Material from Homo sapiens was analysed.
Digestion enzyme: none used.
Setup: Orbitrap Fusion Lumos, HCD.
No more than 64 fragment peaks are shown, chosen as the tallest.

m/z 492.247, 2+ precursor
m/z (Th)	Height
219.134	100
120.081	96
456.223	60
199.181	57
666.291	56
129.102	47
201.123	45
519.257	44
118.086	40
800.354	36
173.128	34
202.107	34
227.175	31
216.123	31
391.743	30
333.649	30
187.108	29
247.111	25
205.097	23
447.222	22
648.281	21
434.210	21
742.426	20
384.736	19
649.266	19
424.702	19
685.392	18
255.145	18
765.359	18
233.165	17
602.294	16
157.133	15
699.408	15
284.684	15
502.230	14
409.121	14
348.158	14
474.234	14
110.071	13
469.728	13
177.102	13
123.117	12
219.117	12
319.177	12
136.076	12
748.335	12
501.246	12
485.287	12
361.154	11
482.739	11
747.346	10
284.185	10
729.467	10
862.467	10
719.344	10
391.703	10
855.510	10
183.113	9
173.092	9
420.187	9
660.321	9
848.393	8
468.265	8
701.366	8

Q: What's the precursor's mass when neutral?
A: 982.479 Da, calculated as (m/z − 1.00728) × 2.

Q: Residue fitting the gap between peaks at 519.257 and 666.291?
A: Gap of 147.034 observed, consistent with residue mass 147.035 for methionine (M) with oxidation.

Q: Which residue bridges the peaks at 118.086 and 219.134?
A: A difference of 101.048 is observed; it matches threonine (T), residue mass 101.048.

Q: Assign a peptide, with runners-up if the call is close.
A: FGTNVM[Oxidation]VTV (prob. 0.99)

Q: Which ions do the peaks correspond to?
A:
ion	m/z
y1	118.09
y2	219.13
b2	205.10
b4	420.19
b5	519.26
b6	666.29
b7	765.36
y2-H2O	201.12
b5-H2O	501.25
b5-NH3	502.23
b6-CH4SO	602.29
b6-H2O	648.28
b6-NH3	649.27
b7-CH4SO	701.37
b7-H2O	747.35
b7-NH3	748.34
b8-H2O	848.39
a2	177.10
internal M[Oxidation]VT	348.16
internal NVM[Oxidation]	361.15
imm F	120.08